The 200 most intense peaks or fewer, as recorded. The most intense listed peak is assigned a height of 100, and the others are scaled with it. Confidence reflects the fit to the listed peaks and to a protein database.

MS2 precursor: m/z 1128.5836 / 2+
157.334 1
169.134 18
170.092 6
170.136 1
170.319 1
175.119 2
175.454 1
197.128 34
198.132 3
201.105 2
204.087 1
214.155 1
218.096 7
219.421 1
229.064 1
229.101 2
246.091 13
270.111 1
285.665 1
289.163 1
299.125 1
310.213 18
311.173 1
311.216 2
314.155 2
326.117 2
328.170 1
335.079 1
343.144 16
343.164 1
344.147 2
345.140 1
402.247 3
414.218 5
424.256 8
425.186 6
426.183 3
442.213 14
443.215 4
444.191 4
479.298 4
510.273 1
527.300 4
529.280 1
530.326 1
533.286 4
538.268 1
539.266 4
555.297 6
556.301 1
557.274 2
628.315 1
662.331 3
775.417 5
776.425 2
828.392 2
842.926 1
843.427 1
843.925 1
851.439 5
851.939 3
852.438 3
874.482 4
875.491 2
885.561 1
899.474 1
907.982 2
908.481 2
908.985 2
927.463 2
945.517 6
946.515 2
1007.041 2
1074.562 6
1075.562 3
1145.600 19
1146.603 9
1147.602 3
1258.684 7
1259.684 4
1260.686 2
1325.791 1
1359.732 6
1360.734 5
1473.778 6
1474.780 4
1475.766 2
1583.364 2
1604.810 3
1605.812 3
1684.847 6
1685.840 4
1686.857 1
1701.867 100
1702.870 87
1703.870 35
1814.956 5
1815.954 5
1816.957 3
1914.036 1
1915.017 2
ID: NMPVIPMNTIAEAVIEMINR
Certainty: secure
PTMs: none
Formula: C97H166N26O29S3
Monoisotopic mass: 2255.1476 Da
Bond coverage: 18 of 19
Species: Homo sapiens
Measured neutral mass: 2255.153 Da
Stretches of unproven order: N1-M2
Fragment assignments:
- 1701.867: y15
- 1702.870: y15 isotope
- 1703.870: y15 2nd isotope
- 197.128: int PV
- 1145.600: y10
- 310.213: int PVI
- 169.134: int PV-CO
- 343.144: b3
- 442.213: b4
- 246.091: b2
- 1146.603: y10 isotope
- 218.096: a2
- 1258.684: y11
- 425.186: b4-NH3
- 1359.732: y12
- 1473.778: y13
- 1684.847: y15-NH3
- 1074.562: y9
- 945.517: y8
- 555.297: b5
- 1815.954: y16 isotope
- 1360.734: y12 isotope
- 1814.956: y16
- 775.417: y6
- 414.218: a4
- 851.439: y15 2+
- 1685.840: y15-NH3 isotope
- 444.191: int PMNT
- 1474.780: y13 isotope
- 533.286: y4
- 874.482: y7
- 1259.684: y11 isotope
- 443.215: b4 isotope
- 527.300: a5
- 662.331: y5
- 1075.562: y9 isotope
- 851.939: y15 2+ isotope
- 1604.810: y14
- 852.438: y15 2+ 2nd isotope
- 1605.812: y14 isotope
- 198.132: int PV isotope
- 402.247: y3
- 1147.602: y10 2nd isotope
- 1816.957: y16 2nd isotope
- 946.515: y8 isotope
- 907.982: y16 2+
- 908.985: y16 2+ 2nd isotope
- 201.105: int MP-CO
- 875.491: y7 isotope
- 326.117: b3-NH3
- 1260.686: y11 2nd isotope
- 344.147: b3 isotope
- 311.216: int PVI isotope
- 908.481: y16 2+ isotope
- 229.101: int MP
- 557.274: int PMNTI
- 175.119: y1
- 776.425: y6 isotope
- 843.427: y15-NH3 2+ isotope
- 1914.036: y17
- 1686.857: y15-NH3 2nd isotope
- 628.315: int PMNTIA
- 899.474: y16-NH3 2+
- 556.301: b5 isotope
- 842.926: y15-NH3 2+
- 843.925: y15-NH3 2+ 2nd isotope
- 328.170: int MPV
- 538.268: b5-NH3
- 289.163: y2
- 229.064: b2-NH3
- 170.136: int PV-CO isotope

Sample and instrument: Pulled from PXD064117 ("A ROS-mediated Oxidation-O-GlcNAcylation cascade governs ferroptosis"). Taxonomy: Homo sapiens. The sample: material: gel band of OGT protein; extract: SDS-PAGE in-gel trypsin digest. Proteolysis was carried out with trypsin. Spectra were acquired by HCD fragmentation; the instrument was Orbitrap Fusion Lumos.